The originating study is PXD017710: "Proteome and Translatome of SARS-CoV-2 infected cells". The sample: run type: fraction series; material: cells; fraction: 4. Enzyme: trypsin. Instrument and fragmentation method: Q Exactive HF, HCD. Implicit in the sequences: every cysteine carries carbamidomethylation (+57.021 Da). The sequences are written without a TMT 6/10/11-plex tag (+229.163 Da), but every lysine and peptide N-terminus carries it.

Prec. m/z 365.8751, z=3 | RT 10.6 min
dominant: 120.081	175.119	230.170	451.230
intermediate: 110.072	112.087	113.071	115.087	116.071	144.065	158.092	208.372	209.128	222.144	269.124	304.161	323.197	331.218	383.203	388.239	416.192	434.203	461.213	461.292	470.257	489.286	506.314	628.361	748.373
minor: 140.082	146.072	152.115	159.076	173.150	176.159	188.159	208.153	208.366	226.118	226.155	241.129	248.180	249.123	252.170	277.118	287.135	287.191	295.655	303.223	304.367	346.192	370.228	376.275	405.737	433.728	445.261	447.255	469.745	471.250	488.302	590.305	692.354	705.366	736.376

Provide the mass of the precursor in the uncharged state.
1094.603 Da, calculated as (m/z − 1.00728) × 3.

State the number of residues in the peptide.
Residue count: 7.

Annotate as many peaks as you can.
- immonium R-NH3, 112.087
- immonium F, 120.081
- y1-NH3, 158.092
- internal-GT, 159.076
- y1, 175.119
- y3++, 226.118
- tag ion, 230.170
- internal-FE-CO, 249.123
- internal-FE, 277.118
- y2-NH3, 287.135
- y4-NH3++, 295.655
- a1, 303.223
- y2, 304.161
- b4++, 323.197
- b1, 331.218
- b2-H2O, 370.228
- y6++, 383.203
- b2, 388.239
- y3-NH3, 434.203
- y3, 451.230
- a3, 461.292
- b3, 489.286
- y4-NH3, 590.305
- b4-NH3, 628.361
- y6-NH3, 748.373

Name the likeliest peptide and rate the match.
TGTRFER - confident

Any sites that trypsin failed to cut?
1; cleavage was missed after R4.